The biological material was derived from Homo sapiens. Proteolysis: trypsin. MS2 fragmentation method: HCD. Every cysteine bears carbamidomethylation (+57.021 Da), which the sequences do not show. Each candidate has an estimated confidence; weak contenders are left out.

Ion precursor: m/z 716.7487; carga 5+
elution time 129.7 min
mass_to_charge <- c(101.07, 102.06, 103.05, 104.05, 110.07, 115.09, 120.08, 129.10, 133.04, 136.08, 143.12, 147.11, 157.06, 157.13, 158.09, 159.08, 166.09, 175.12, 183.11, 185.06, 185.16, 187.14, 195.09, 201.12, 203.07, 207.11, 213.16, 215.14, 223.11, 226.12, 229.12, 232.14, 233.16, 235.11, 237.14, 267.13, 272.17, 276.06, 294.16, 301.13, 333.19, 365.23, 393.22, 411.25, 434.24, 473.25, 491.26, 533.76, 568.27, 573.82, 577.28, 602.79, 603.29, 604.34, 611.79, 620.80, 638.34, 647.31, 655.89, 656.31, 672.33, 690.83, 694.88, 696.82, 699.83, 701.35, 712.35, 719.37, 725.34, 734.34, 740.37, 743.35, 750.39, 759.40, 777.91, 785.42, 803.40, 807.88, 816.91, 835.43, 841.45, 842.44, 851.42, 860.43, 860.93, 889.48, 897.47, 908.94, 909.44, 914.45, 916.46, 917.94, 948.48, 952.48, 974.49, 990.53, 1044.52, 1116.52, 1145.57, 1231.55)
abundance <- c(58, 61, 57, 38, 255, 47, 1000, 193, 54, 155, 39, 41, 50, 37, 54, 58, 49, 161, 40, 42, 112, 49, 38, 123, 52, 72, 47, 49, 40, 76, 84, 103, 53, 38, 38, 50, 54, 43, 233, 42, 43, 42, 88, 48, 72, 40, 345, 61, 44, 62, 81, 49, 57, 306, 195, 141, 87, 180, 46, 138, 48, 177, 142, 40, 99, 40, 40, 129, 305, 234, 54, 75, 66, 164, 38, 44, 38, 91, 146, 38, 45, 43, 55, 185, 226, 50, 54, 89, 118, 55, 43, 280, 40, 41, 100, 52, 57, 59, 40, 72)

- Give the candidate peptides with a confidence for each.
  VGHVTERTDASSASSFLDSDELERTGIDLGTTGR (0.99)

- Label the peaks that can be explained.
  175.12 = y1 +R, 232.14 = y2 +G, 333.19 = y3 +T, 434.24 = y4 +T, 491.26 = y5 +G, 604.34 = y6 +L, 719.37 = y7 +D, 889.48 = y9 +GI, 990.53 = y10 +T, 573.82 = y11²⁺ +R, 638.34 = y12²⁺ +E, 694.88 = y13²⁺ +L, 759.40 = y14²⁺ +E, 816.91 = y15²⁺ +D, 860.43 = y16²⁺ +S, 917.94 = y17²⁺ +D, 974.49 = y18²⁺ +L, 294.16 = b3 +VGH, 393.22 = b4 +V, 533.76 = b10²⁺, 577.28 = b11²⁺ +S, 620.80 = b12²⁺ +S, 699.83 = b14²⁺ +AS, 743.35 = b15²⁺ +S, 158.09 = y1-NH3, 473.25 = y5-H2O, 701.35 = y7-H2O, 750.39 = y14-H2O²⁺, 851.42 = y16-H2O²⁺, 908.94 = y17-H2O²⁺, 568.27 = b11-H2O²⁺, 611.79 = b12-H2O²⁺, 647.31 = b13-H2O²⁺, 690.83 = b14-H2O²⁺, 734.34 = b15-H2O²⁺, 807.88 = b16-H2O²⁺, 129.10 = a2, 365.23 = a4, 159.08 = int AS, 183.11 = int VT-H2O, 185.06 = int DS-H2O, 195.09 = int GH, 201.12 = int VT, 203.07 = int DS, 207.11 = int SF-CO, 229.12 = int LD, 235.11 = int SF, 237.14 = int HV, 102.06 = imm(E), 110.07 = imm(H), 120.08 = imm(F), 860.93 = y16²⁺ 13C, 909.44 = y17-H2O²⁺ 13C

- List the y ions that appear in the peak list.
  y1, y2, y3, y4, y5, y6, y7, y9, y10, y11, y12, y13, y14, y15, y16, y17 and y18.

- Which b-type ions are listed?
  b3, b4, b10, b11, b12, b14 and b15.